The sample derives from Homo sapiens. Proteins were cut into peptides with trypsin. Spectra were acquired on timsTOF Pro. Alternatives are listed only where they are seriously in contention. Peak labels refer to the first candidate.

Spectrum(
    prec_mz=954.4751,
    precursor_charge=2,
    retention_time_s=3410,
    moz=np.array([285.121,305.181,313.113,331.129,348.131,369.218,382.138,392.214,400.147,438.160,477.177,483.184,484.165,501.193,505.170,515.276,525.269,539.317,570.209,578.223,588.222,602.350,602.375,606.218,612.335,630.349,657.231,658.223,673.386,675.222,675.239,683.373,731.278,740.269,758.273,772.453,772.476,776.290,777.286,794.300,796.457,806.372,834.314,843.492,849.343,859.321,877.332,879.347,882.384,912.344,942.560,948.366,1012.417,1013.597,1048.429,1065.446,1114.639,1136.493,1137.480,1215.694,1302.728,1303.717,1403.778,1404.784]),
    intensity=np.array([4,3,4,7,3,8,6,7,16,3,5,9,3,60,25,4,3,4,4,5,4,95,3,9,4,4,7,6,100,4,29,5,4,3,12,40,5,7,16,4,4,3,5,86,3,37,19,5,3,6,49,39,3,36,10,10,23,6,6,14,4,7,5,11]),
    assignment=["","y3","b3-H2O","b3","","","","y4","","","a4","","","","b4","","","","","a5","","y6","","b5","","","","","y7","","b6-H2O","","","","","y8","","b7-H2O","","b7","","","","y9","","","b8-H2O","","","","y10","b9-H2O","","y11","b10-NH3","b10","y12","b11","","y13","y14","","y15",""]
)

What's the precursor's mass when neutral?
Take the m/z, subtract 1.00728, multiply what remains by 2, and you get 1906.936 Da.

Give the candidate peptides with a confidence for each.
[+42.0106]-SSNC[+71.0371]TSTTAVAVAPLSASK
Certainty: 99%

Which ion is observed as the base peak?
m/z 673.386 is assigned as y7, that is, the last 7 residues (APLSASK), charge 1+.